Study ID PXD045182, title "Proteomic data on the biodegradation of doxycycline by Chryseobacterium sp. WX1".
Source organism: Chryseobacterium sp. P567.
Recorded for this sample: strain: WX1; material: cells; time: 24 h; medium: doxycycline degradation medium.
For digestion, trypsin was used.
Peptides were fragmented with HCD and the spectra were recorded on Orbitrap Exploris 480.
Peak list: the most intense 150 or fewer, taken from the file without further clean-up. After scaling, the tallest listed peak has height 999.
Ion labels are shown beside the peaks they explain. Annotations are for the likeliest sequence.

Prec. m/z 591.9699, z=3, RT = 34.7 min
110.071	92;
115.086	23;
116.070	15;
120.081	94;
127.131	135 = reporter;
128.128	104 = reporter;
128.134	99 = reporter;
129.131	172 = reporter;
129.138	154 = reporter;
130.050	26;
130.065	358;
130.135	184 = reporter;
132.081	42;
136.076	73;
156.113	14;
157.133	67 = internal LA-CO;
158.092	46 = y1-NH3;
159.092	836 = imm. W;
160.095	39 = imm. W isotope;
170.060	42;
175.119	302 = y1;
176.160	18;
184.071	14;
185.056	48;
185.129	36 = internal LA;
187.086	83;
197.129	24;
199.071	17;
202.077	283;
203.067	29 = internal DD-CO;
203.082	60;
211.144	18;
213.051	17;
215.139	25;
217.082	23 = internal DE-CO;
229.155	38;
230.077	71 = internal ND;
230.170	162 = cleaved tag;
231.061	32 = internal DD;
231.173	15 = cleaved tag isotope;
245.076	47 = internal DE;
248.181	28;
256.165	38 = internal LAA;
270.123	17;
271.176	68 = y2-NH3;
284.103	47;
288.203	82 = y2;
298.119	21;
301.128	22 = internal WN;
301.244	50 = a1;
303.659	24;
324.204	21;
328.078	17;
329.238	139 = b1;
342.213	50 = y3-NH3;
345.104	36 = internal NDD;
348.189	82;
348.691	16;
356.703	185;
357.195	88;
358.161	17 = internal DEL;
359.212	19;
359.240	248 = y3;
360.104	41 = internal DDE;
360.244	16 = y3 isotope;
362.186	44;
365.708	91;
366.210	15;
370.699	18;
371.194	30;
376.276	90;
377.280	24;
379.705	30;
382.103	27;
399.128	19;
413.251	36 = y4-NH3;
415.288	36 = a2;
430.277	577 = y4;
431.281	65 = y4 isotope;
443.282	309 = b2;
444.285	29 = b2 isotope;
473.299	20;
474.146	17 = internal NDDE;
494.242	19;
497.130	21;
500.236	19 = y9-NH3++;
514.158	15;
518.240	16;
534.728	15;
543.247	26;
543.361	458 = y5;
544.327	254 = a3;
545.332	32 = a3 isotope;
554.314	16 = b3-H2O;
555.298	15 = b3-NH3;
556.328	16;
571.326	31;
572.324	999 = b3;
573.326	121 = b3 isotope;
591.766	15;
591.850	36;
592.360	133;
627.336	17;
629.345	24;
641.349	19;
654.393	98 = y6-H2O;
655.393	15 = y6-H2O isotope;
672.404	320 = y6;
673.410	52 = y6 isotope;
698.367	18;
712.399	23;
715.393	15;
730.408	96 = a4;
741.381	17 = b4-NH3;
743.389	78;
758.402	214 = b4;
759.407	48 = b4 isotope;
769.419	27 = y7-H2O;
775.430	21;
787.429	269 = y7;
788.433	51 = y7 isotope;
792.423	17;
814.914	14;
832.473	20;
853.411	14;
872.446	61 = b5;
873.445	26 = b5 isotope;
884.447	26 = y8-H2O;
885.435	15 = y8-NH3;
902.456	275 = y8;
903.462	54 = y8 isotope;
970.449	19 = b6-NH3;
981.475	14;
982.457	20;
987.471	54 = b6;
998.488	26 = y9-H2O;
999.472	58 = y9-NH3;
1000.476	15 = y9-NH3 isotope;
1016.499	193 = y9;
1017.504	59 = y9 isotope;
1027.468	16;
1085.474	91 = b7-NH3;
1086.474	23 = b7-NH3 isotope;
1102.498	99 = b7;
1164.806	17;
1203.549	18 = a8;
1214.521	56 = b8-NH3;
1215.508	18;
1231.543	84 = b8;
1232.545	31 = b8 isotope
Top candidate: [+229.1629]-VNEWNDDELAAIR
ID confidence: 0.99
Chemical formula: C74[13C]4H121N20[15N]O26
Calculated monoisotopic mass: 1772.8896 Da
Mass error: -1.0 ppm
Explained intensity: 74%
Bond coverage: 12 of 12